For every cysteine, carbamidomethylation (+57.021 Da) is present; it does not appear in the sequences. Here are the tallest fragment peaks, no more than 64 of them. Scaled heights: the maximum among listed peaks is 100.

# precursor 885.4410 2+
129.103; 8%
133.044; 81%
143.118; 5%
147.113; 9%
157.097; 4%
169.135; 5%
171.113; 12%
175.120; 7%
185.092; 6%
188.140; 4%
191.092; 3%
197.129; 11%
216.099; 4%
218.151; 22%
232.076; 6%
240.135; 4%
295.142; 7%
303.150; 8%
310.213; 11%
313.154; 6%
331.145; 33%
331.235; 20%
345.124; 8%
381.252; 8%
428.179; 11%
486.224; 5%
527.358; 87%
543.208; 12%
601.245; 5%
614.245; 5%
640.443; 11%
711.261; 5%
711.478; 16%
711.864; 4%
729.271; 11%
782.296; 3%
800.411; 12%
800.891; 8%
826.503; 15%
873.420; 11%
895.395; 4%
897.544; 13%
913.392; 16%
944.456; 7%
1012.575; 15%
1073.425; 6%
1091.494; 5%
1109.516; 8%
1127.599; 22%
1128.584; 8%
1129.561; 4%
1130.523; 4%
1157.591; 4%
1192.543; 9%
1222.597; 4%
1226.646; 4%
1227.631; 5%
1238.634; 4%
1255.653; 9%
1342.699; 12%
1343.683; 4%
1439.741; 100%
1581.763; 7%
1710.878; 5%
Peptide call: VACPSQDDADALPVIAK
Probability correct: 99%
Elemental formula: C75H124N20O27S | Calculated monoisotopic mass: 1768.8666 Da | Intensity explained: 78% | Bond coverage: 14 of 16 | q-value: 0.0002 | Protein: 4-hydroxy-3-methylbut-2-en-1-yl diphosphate synthase (flavodoxin) (ispG1, A0ABY3YV67) | Measured neutral mass: 1768.867 Da
Annotated peaks:
129.103; 8% y(1)-H2O
133.044; 81% immonium C(cam)
143.118; 5% a(2)
147.113; 9% y(1)
157.097; 4% int PS-CO
169.135; 5% int PV-CO
171.113; 12% b(2)
175.120; 7% ?
185.092; 6% int PS
188.140; 4% ?
191.092; 3% ?
197.129; 11% int PV
216.099; 4% int SQ
218.151; 22% y(2)
232.076; 6% int AC
240.135; 4% ?
295.142; 7% int PSQ-H2O
303.150; 8% a(3)
310.213; 11% int LPV
313.154; 6% int PSQ
331.145; 33% b(3)
331.235; 20% y(3)
345.124; 8% int CPS
381.252; 8% int ALPV
428.179; 11% int PSQD
486.224; 5% ?
527.358; 87% y(5)
543.208; 12% int PSQDD
601.245; 5% ?
614.245; 5% int PSQDDA
640.443; 11% y(6)
711.261; 5% ?
711.478; 16% y(7)
711.864; 4% y(14)-NH3(2+)
729.271; 11% ?
782.296; 3% ?
800.411; 12% ?
800.891; 8% ?
826.503; 15% y(8)
873.420; 11% ?
895.395; 4% ?
897.544; 13% y(9)
913.392; 16% ?
944.456; 7% ?
1012.575; 15% y(10)
1073.425; 6% ?
1091.494; 5% ?
1109.516; 8% ?
1127.599; 22% y(11)
1128.584; 8% ?
1129.561; 4% ?
1130.523; 4% ?
1157.591; 4% ?
1192.543; 9% ?
1222.597; 4% ?
1226.646; 4% ?
1227.631; 5% ?
1238.634; 4% y(12)-NH3
1255.653; 9% y(12)
1342.699; 12% y(13)
1343.683; 4% ?
1439.741; 100% y(14)
1581.763; 7% y(15)-H2O
1710.878; 5% ?

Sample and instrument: Source species: Streptomyces rimosus subsp. rimosus. Recorded for this sample: material: cells. Protease used: trypsin. The experiment used Q Exactive HF as its mass spectrometer. Peaks come from MaxQuant's processed lists, in which most multiply charged fragments are given as 1+.